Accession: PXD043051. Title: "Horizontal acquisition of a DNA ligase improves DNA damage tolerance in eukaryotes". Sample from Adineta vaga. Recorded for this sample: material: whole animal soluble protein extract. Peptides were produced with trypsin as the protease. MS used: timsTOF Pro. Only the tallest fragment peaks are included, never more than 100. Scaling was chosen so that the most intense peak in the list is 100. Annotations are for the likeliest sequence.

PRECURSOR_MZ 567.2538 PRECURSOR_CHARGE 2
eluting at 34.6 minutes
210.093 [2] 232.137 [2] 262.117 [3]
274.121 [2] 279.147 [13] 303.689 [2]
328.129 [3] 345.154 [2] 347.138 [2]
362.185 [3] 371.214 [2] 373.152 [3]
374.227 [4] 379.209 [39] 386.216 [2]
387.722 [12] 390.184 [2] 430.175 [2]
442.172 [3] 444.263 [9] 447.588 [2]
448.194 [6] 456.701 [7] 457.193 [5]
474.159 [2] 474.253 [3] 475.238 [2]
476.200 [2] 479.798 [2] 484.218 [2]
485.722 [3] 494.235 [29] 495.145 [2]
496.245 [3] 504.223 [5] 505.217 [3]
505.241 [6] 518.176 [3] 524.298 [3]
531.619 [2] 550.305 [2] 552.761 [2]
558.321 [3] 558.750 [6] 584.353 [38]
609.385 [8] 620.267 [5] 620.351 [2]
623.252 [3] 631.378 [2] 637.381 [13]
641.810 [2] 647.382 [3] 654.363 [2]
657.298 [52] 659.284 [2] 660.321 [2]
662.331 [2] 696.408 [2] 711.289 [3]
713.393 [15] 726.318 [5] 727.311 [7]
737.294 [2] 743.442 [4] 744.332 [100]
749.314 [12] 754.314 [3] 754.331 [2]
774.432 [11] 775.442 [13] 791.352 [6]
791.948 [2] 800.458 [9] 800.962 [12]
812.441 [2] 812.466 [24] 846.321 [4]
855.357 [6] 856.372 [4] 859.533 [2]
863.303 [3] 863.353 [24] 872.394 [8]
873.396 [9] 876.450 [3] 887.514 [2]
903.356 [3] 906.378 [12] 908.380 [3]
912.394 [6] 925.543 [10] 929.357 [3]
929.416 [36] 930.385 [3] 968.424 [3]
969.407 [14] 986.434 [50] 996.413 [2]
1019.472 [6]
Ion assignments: 232.137 = y2; 379.209 = y3; 494.235 = y4; 657.298 = y5; 744.332 = y6; 872.394 = y7; 929.416 = y8; 986.434 = y9; 262.117 = b3; 390.184 = b4; 362.185 = y3-NH3; 726.318 = y6-H2O; 727.311 = y6-NH3; 855.357 = y7-NH3; 912.394 = y8-NH3; 456.701 = y8-NH3(2+); 968.424 = y9-H2O; 969.407 = y9-NH3; 373.152 = b4-NH3; 623.252 = b6-NH3; 737.294 = b7-H2O; 558.750 = precursor-NH3(2+)
Possible sequences:
1. FGGQSYDFGR, secure, 99%
Modifications: none
Elemental formula: C51H68N14O16
Theoretical neutral mass: 1132.4938 Da
Mass error: -0.6 ppm
Explained intensity: 48%
Backbone bonds with an ion: 8 of 9
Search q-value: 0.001
Cleavage: one end was not made by the enzyme
Residues the ladder does not order: G9-R10